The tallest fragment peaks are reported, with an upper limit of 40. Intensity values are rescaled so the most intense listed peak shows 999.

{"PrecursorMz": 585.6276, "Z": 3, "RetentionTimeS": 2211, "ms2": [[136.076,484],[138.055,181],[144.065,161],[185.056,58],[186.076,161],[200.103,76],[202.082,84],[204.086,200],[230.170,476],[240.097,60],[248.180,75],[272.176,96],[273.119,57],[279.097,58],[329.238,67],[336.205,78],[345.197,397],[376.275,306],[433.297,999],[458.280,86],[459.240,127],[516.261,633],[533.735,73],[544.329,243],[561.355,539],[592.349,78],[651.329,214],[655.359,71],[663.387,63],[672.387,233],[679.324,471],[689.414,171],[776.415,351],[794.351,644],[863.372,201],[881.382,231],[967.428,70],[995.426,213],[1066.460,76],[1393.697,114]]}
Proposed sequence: [TMT6plex]-N[Deamidated]GGGYDSNAQQGK[TMT6plex], probability 0.99
PTMs: a TMT 6/10/11-plex tag on the N-terminus, deamidation on N1 and a TMT 6/10/11-plex tag on K13 | Elemental formula: C67[13C]8H117N19[15N]2O27 | Calculated mass: 1753.8637 Da | Precursor mass error: -1.5 ppm | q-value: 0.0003 | Protein: Cuticular protein 56F (Cpr56F, Q7JZJ3) | Location: 201-213 | Species: Drosophila melanogaster | Order taken from the database: none
Peaks accounted for:
immonium Y: 136.08
internal AQ: 200.10
internal SN: 202.08
cleaved tag: 230.17
internal SNA: 273.12
internal YD: 279.10
b1: 345.20
y1: 376.28
y2: 433.30
b3: 459.24
b4: 516.26
y3-NH3: 544.33
y3: 561.36
a5: 651.33
y4-NH3: 672.39
b5: 679.32
y4: 689.41
b6: 794.35
b7-H2O: 863.37
b7: 881.38
a8: 967.43
b8: 995.43
b9: 1066.46

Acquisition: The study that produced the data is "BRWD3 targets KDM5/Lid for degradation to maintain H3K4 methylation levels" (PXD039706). Origin (species): Drosophila melanogaster. Conditions of this sample: material: embryos; time: 18-24 h after egg laying; extract: anti-HA immunoprecipitation; mixed conditions: BRWD3-HA IP and Oregon-R control IP, 3 replicates each. The peptides result from digestion with trypsin. Instrument = Orbitrap Fusion; fragmentation = HCD.